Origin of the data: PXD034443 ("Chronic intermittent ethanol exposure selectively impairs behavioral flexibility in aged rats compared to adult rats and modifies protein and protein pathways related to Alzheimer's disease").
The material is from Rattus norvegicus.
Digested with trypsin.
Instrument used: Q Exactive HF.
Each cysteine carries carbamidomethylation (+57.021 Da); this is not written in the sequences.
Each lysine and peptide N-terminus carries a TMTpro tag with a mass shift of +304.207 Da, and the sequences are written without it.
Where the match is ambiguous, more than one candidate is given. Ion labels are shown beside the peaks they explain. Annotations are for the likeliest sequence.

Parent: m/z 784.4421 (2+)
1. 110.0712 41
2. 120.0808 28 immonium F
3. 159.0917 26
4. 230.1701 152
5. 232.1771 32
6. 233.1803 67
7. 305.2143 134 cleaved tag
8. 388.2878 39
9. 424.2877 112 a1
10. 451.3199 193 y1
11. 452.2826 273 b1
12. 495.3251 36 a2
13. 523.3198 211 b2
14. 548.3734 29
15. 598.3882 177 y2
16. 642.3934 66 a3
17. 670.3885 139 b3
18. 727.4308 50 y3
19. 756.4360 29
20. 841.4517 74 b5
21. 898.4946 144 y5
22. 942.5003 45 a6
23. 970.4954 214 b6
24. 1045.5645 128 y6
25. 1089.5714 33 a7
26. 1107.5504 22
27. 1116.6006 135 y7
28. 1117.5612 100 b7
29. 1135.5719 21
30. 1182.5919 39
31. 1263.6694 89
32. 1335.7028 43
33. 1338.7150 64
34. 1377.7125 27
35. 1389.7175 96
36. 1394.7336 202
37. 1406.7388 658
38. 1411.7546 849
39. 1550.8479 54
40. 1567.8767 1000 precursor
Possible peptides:
#1 FAFNGEFK, 99%
Modifications: only the fixed ones
Chemical formula: C63[13C]14H112N12[15N]4O18
Monoisotopic mass: 1566.8692 Da
Precursor error: +0.3 ppm
Bonds covered: 6 of 7
Protein: inorganic diphosphatase (Ppa2, D4A830)
Protein positions: 247-254
Organism: Rattus norvegicus
Residues the ladder does not order: N4-G5